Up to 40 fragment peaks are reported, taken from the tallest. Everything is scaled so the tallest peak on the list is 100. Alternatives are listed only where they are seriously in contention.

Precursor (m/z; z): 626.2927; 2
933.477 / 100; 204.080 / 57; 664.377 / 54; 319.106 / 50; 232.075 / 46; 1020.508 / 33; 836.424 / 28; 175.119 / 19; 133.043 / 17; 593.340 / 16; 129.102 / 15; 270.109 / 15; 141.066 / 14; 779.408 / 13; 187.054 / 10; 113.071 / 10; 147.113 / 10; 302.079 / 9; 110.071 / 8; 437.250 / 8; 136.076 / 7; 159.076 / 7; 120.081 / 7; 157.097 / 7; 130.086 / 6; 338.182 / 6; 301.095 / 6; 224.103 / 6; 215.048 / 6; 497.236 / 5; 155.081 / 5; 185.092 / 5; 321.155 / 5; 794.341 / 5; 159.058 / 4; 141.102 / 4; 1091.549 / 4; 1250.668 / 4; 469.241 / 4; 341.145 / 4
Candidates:
1) C[+57.0215]ASPGDAGVVYR	confident, 99%
Mods: carbamidomethylation on C1
Elemental formula: C52H82N16O18S
Mass error: -0.4 ppm
Backbone bonds with an ion: 10 of 11
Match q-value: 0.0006
Observed mass: 1250.571 Da
Residues the ladder does not order: G8-V9
Annotation: {"129.102": "int. GV-CO", "133.043": "a1", "136.076": "immonium Y", "141.066": "int. AS-H2O", "155.081": "int. PG", "157.097": "int. GV", "159.076": "int. AS", "175.119": "y1", "185.092": "int. SP", "204.080": "a2", "232.075": "b2", "270.109": "int. PGD", "301.095": "b3-H2O", "319.106": "b3", "321.155": "y2-NH3", "338.182": "y2", "341.145": "int. PGDA", "437.250": "y3", "497.236": "int. PGDAGV", "593.340": "y5", "664.377": "y6", "779.408": "y7", "836.424": "y8", "933.477": "y9", "1020.508": "y10", "1091.549": "y11"}

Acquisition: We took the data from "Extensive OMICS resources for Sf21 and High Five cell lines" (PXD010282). Species in the dataset: Spodoptera frugiperda and Trichoplusia ni. Experimental condition: strain: Sf21; material: cells; extract: tryptic peptides, high pH reversed-phase prefractionated; method: MaxQuant Andromeda peak list, HCD FTMS. The proteins were cleaved with trypsin. Where isotope peaks gave a fragment's charge, it was converted to its singly charged m/z.